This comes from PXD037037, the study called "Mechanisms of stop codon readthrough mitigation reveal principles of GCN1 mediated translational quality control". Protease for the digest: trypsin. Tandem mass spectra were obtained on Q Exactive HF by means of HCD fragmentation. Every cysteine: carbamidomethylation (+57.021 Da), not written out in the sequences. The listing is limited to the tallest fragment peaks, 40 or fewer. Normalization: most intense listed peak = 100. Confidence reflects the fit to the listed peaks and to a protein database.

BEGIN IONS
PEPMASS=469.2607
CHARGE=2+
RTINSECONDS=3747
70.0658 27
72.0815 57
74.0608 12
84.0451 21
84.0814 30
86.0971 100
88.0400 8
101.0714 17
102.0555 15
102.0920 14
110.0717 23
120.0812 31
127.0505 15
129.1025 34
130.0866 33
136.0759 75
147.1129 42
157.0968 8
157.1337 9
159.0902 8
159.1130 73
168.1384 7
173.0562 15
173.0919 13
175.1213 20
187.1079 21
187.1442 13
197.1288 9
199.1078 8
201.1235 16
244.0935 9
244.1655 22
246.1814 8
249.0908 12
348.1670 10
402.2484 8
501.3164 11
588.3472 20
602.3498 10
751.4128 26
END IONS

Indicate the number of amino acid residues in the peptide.
Residue count: 8.

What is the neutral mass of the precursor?
936.507 Da, obtained as 2 × (m/z − 1.00728).

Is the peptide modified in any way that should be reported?
None to report.

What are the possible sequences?
SVYSVINR (firm, 99%)

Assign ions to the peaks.
175.1213 = y1; 402.2484 = y3; 501.3164 = y4; 588.3472 = y5; 751.4128 = y6; 187.1079 = b2; 159.1130 = a2; 72.0815 = V immonium; 86.0971 = L/I immonium; 136.0759 = Y immonium

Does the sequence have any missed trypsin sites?
Missed sites: 0.

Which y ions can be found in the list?
y1, y3, y4, y5 and y6.

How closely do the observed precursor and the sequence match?
Referenced to the computed m/z of 469.2587, the error is +4.2 ppm.

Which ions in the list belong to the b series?
b2.